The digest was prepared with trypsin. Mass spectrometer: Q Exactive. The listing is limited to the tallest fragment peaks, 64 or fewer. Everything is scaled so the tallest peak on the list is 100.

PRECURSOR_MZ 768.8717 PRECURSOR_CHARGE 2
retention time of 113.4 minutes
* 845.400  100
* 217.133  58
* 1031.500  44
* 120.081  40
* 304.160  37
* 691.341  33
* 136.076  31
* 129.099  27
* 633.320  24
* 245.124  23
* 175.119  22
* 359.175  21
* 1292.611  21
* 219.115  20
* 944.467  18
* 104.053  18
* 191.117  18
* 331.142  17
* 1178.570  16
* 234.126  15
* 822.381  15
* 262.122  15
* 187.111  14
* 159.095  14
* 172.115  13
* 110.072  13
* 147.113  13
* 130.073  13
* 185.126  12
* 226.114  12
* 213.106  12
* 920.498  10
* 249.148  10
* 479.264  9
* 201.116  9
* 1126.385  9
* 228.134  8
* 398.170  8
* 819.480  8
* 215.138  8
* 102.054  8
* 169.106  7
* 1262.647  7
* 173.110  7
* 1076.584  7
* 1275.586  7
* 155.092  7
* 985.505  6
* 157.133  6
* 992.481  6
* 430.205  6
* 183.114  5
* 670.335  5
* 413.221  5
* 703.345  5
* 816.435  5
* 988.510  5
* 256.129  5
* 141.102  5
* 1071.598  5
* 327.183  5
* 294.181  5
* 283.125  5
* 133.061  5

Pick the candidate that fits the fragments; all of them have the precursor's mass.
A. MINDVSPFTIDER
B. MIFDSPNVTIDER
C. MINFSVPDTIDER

Candidate C. b and y ions matched in the spectrum: 7 for A, 5 for B and 10 for C.

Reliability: 99%
Fragment assignments: [(102.05, "Imm-E"), (104.05, "Imm-M"), (120.08, "Imm-F"), (175.12, "y1"), (215.14, "int(TI)"), (228.13, "int(IN)"), (304.16, "y2"), (359.18, "b3"), (633.32, "y5"), (703.35, "y12^2+"), (845.40, "y7"), (944.47, "y8"), (1031.50, "y9"), (1178.57, "y10"), (1275.59, "y11-17"), (1292.61, "y11")]